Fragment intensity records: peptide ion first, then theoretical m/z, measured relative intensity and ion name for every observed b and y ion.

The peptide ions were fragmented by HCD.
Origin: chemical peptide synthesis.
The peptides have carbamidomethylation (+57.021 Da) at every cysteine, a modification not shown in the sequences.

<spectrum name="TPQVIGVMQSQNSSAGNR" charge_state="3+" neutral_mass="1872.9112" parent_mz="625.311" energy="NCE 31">
<peak_mz>175.1190 209.1139 289.1619 327.1663 346.1833 353.1674 417.2205 426.2347 460.7127 504.2525 524.7419 539.3188 591.2845 596.3402 668.3071 695.4086 705.3275 724.8492 826.4492 833.3860 920.4180 954.5077 1041.5398 1048.4767 1169.5983 1179.5171 1335.6069</peak_mz>
<rel>0.23 0.01 0.05 0.18 0.33 0.01 0.30 0.33 0.02 0.58 0.05 0.28 0.66 0.27 0.01 0.79 1.00 0.01 0.28 0.31 0.54 0.09 0.01 0.14 0.01 0.01 0.01</rel>
<assignment>"y1" "y4++" "y2" "b3" "y3" "y7++" "y4" "b4" "y9++" "y5" "y10++" "b5" "y6" "b6" "y13++" "b7" "y7" "y14++" "b8" "y8" "y9" "b9" "b10" "y10" "b11" "y11" "y13"</assignment>
</spectrum>

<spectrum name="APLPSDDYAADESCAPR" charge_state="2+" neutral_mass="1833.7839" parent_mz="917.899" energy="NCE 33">
<peak_mz>169.0972 175.1190 272.1717 282.1812 590.2715 719.3141 777.3123 833.8543 834.3411 882.3807 905.3782 976.4153 1139.4786 1254.5055 1369.5325 1456.5645 1553.6173 1563.6268 1666.7013</peak_mz>
<rel>0.71 0.22 1.00 0.07 0.12 0.26 0.57 0.07 0.27 0.08 0.36 0.40 0.31 0.20 0.14 0.19 0.59 0.16 0.07</rel>
<assignment>"b2" "y1" "y2" "b3" "y5" "y6" "y14++" "y15++" "y7" "y16++" "y8" "y9" "y10" "y11" "y12" "y13" "y14" "b15" "y15"</assignment>
</spectrum>

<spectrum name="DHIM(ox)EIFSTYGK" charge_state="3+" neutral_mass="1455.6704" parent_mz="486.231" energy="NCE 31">
<peak_mz>147.1128 204.1343 253.0931 321.6312 351.6765 366.1772 367.1976 378.1733 408.2185 513.2126 555.2773 627.2790 642.2552 671.3290 702.3457 755.3392 815.4298 902.4077 944.4724</peak_mz>
<rel>0.53 0.41 0.34 0.13 0.01 0.27 0.58 0.04 0.07 0.40 0.67 0.01 1.00 0.01 0.76 0.34 0.03 0.01 0.01</rel>
<assignment>"y1" "y2" "b2" "b5++" "y6++" "b3" "y3" "b6++" "y7++" "b4" "y5" "b10++" "b5" "y11++" "y6" "b6" "y7" "b7" "y8"</assignment>
</spectrum>

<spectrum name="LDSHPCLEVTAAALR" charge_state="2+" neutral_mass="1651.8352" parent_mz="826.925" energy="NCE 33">
<peak_mz>175.1190 229.1183 288.2030 316.1503 359.2401 430.2773 453.2092 501.3144 600.8239 602.3621 612.2899 669.3533 701.4304 710.2927 712.8694 770.3828 823.3767 830.4730 943.5571 952.4193 1051.4877 1103.5878 1152.5354 1200.6405 1294.6096 1337.6995 1365.6467 1424.7314 1478.7308</peak_mz>
<rel>0.05 0.01 0.01 0.01 0.01 0.01 0.14 0.02 0.11 0.05 0.01 0.04 0.07 0.01 0.08 0.02 0.01 0.08 0.07 0.01 0.01 0.09 0.01 1.00 0.01 0.01 0.01 0.01 0.01</rel>
<assignment>"y1" "b2" "y2" "b3" "y3" "y4" "b4" "y5" "y11++" "y6" "b11++" "y12++" "y7" "b6" "y13++" "y14++" "b7" "y8" "y9" "b8" "b9" "y10" "b10" "y11" "b12" "y12" "b13" "y13" "b14"</assignment>
</spectrum>

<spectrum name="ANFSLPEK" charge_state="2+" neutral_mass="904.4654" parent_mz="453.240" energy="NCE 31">
<peak_mz>147.1128 186.0873 276.1554 333.1557 360.7000 373.2082 417.7214 420.1878 486.2922 533.2719 573.3243 720.3926 834.4356</peak_mz>
<rel>0.22 0.54 0.08 0.02 0.03 1.00 0.01 0.02 0.28 0.01 0.36 0.46 0.03</rel>
<assignment>"y1" "b2" "y2" "b3" "y6++" "y3" "y7++" "b4" "y4" "b5" "y5" "y6" "y7"</assignment>
</spectrum>

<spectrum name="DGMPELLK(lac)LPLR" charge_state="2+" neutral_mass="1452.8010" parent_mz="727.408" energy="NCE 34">
<peak_mz>173.0557 175.1190 288.2030 385.2558 498.3398 575.8633 698.4559 811.5400 924.6241 1053.6666 1150.7194</peak_mz>
<rel>0.14 0.58 0.31 0.43 0.59 0.35 0.97 0.79 0.89 0.59 1.00</rel>
<assignment>"b2" "y1" "y2" "y3" "y4" "y9++" "y5" "y6" "y7" "y8" "y9"</assignment>
</spectrum>

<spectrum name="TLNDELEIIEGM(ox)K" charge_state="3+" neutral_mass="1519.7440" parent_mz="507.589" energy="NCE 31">
<peak_mz>147.1128 215.1390 294.1482 297.1518 329.1819 351.1697 353.6938 418.2151 444.2089 480.2122 539.2784 573.2515 593.2963 686.3356 706.3804 710.3554 815.3781 835.4230 928.4622 948.5070 1041.5463 1077.5497 1192.5765</peak_mz>
<rel>0.30 0.53 0.10 0.19 0.10 0.77 0.07 0.01 0.32 0.99 0.02 0.29 1.00 0.24 0.39 0.02 0.23 0.18 0.03 0.01 0.02 0.02 0.01</rel>
<assignment>"y1" "b2" "y2" "y5++" "b3" "y3" "y6++" "y7++" "b4" "y4" "y9++" "b5" "y5" "b6" "y6" "y12++" "b7" "y7" "b8" "y8" "b9" "y9" "y10"</assignment>
</spectrum>

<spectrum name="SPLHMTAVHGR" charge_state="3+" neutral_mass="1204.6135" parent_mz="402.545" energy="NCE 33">
<peak_mz>175.1190 185.0921 185.1033 232.1404 234.6375 270.1561 334.1653 369.1993 386.2001 435.2350 454.7296 468.2677 511.2716 539.3049 566.2755 640.3525 667.3232 738.3604 771.3930 908.4519</peak_mz>
<rel>0.42 0.30 0.53 0.59 0.08 0.04 0.08 1.00 0.05 0.11 0.44 0.39 0.04 0.44 0.05 0.96 0.05 0.08 0.86 0.05</rel>
<assignment>"y1" "b2" "y3++" "y2" "y4++" "y5++" "b6++" "y3" "y7++" "b4" "y8++" "y4" "y9++" "y5" "b5" "y6" "b6" "b7" "y7" "y8"</assignment>
</spectrum>

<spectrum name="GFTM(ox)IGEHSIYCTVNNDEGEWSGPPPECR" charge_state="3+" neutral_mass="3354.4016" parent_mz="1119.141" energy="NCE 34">
<peak_mz>175.1190 406.6896 812.3719 976.4193 1089.5034 1301.0365</peak_mz>
<rel>0.32 0.26 1.00 0.15 0.26 0.20</rel>
<assignment>"y1" "y7++" "y7" "b9" "b10" "b23++"</assignment>
</spectrum>

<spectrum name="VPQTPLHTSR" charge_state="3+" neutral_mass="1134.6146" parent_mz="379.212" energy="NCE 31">
<peak_mz>175.1190 197.1284 250.6324 262.1510 307.1745 355.7008 363.1987 406.2247 470.2540 500.2576 518.7803 523.2875 613.3416 636.3715 710.3944 773.4304 811.4421 939.5007</peak_mz>
<rel>0.89 0.36 0.52 0.23 0.16 0.33 0.76 0.55 0.30 0.50 0.67 0.02 0.18 0.03 1.00 0.01 0.35 0.08</rel>
<assignment>"y1" "b2" "y4++" "y2" "y5++" "y6++" "y3" "y7++" "y8++" "y4" "y9++" "b5" "y5" "b6" "y6" "b7" "y7" "y8"</assignment>
</spectrum>

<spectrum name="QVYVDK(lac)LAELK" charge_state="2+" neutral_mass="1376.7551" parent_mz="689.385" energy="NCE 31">
<peak_mz>147.1128 228.1343 260.1969 389.2395 391.1976 459.7502 460.2766 490.2660 494.2897 495.2687 573.3607 575.8214 625.3555 773.4767 805.4091 888.5037 918.4931 987.5721 989.5302 1118.5729 1150.6354 1231.6569 1249.7039</peak_mz>
<rel>0.49 0.65 0.46 0.16 0.20 0.01 0.44 0.01 0.08 0.03 0.30 0.02 0.04 0.28 0.01 1.00 0.04 0.61 0.02 0.01 0.91 0.01 0.04</rel>
<assignment>"y1" "b2" "y2" "y3" "b3" "b7++" "y4" "b4" "y8++" "b8++" "y5" "y9++" "y10++" "y6" "b6" "y7" "b7" "y8" "b8" "b9" "y9" "b10" "y10"</assignment>
</spectrum>

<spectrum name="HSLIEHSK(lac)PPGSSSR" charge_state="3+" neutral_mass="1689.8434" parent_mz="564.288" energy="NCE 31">
<peak_mz>175.1190 225.0982 262.1510 290.6581 295.6483 338.1823 344.1747 359.1876 402.7036 436.2150 444.2327 487.7487 493.2365 502.7616 551.2880 556.2782 580.3090 590.2892 620.7994 677.3415 687.3420 715.3572 717.3679 733.8835 777.3995 804.3999 887.4581 974.4902 1004.5160 1111.5491 1240.5917</peak_mz>
<rel>0.18 0.20 0.02 0.01 0.12 0.03 0.71 0.12 0.12 0.03 0.01 0.01 0.12 0.19 0.03 0.02 0.14 0.35 0.02 0.01 1.00 0.02 0.08 0.08 0.15 0.08 0.08 0.16 0.07 0.01 0.01</rel>
<assignment>"y1" "b2" "y2" "b5++" "y6++" "b3" "y7++" "b6++" "b7++" "y4" "y8++" "y9++" "y5" "b8++" "b9++" "y10++" "b5" "y6" "y11++" "y12++" "y7" "b13++" "b6" "y13++" "y14++" "b7" "y8" "y9" "b8" "y10" "y11"</assignment>
</spectrum>